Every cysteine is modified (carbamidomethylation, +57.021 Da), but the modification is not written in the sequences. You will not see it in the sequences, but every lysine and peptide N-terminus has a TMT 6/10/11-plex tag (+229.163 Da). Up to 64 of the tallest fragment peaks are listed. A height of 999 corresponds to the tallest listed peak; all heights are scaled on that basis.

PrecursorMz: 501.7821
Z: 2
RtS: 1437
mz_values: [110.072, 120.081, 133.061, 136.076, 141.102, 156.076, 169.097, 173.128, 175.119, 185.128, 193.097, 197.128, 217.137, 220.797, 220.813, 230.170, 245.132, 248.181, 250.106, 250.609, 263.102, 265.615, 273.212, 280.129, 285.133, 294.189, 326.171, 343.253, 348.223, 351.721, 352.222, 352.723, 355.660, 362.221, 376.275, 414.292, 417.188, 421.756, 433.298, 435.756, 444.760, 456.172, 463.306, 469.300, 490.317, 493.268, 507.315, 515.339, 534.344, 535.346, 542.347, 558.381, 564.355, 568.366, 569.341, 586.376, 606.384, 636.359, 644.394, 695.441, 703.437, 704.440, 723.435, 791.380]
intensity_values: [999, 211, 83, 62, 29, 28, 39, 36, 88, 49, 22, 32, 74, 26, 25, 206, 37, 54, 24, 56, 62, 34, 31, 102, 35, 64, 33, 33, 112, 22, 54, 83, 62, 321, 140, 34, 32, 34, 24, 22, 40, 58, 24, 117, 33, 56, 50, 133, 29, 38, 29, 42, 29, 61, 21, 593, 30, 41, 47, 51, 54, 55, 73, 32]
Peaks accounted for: 133.061 (y1 +N), 280.129 (y2 +F), 417.188 (y3 +H), 343.253 (b1 +L), 414.292 (b2 +A), 515.339 (b3 +T), 586.376 (b4 +A), 723.435 (b5 +H), 362.221 (b5^2), 435.756 (b6^2 +F), 263.102 (y2-17), 568.366 (b4-18), 558.381 (a4), 695.441 (a5), 493.268 (precursor-17^2), 285.133 (int HF), 110.072 (imm(H)), 120.081 (imm(F)), 230.170 (cleaved tag)
Top candidate: LATAHFN
Probability: 0.95
Other contenders: none close
Modified residues: only the fixed ones; Mass error: -0.1 ppm; Cleavages seen: 6 of 6; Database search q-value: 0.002; Protein's organism: Oceanidesulfovibrio marinus; Measured neutral mass: 1001.550 Da

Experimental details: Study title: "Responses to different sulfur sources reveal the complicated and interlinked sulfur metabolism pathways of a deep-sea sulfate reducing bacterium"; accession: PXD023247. The sample material stems from Oceanidesulfovibrio marinus. Sample conditions: run type: fraction series; strain: CS1; material: cells. Proteolysis was carried out with trypsin. Fragmentation: HCD; instrument: Q Exactive Plus.